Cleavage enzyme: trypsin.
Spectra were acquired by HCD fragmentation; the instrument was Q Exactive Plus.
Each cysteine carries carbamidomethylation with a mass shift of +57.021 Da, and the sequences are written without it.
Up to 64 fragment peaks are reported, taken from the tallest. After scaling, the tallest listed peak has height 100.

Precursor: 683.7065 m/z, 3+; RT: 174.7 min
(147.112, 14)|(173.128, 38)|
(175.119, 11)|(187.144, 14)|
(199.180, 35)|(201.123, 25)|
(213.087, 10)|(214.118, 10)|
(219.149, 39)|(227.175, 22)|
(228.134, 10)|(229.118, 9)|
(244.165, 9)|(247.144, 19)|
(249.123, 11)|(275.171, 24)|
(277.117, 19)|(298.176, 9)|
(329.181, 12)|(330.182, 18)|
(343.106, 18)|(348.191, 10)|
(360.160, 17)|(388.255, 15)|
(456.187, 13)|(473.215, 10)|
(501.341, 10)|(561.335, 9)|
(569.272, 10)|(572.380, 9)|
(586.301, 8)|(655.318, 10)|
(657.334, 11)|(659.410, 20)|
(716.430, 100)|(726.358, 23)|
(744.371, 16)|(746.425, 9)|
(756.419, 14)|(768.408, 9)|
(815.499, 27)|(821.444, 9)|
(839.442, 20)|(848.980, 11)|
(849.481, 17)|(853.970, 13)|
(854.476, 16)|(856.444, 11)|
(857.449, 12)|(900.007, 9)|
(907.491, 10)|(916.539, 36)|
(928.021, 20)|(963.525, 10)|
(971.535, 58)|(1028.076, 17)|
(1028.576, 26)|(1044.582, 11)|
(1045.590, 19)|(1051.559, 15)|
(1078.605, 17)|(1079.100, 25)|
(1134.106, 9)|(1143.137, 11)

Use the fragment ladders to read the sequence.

Precursor (3+) at m/z 683.7065: neutral mass 2048.098 Da.

The y ladder begins at 19.018 (water plus a proton) and is read from the C-terminus:
y1 147.112: +128.094 = K
y? 275.171: +128.059 = maybe Q, or A + G; order not shown
y? 388.255: +113.084 = L/I
y? 501.341: +113.086 = L/I
y? 572.380: +71.039 = A
y? 659.410: +87.030 = S
y? 716.430: +57.020 = G
y? 815.499: +99.069 = V
y? 916.539: +101.040 = T
y? 1045.590: +129.051 = E
How far from the last y ion to MH+? 1003.51 = a stretch that the mass alone does not identify

b ions, from the N-terminus, starting at a proton (1.007):
b? 473.215: +472.208 = a stretch that the mass alone does not identify
b? 586.301: +113.086 = L/I
b? 657.334: +71.033 = A
b? 744.371: +87.037 = S
b? 857.449: +113.078 = L/I

Joining the ladders at b 857.449 and y 1045.590: 147.07 = F

Together the steps give [472.208]LASLFETVGSALL[128.059]K, with each open stretch written as its mass. L is written for L/I.

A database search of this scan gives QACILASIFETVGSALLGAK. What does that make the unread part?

472.208: QAC[Carbamidomethyl]I, 472.210 by calculation
128.059: GA, 128.059 by calculation
The whole peptide comes to 2048.098 Da, against 2048.098 measured.

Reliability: firm
Matched peaks: 147.112 (y1), 199.180 (IL-CO internal), 201.123 (y2-NH3), 227.175 (IL internal), 249.123 (FE-CO internal), 275.171 (y3), 277.117 (FE internal), 329.181 (GSAL internal), 330.182 (SIF-H2O internal), 343.106 (b3-NH3), 348.191 (SIF internal), 388.255 (y4), 456.187 (b4-NH3), 473.215 (b4), 501.341 (y5), 569.272 (b5-NH3), 572.380 (y6), 586.301 (b5), 657.334 (b6), 659.410 (y7), 716.430 (y8), 726.358 (b7-H2O), 744.371 (b7), 815.499 (y9), 839.442 (b8-H2O), 857.449 (b8), 916.539 (y10), 1045.590 (y11)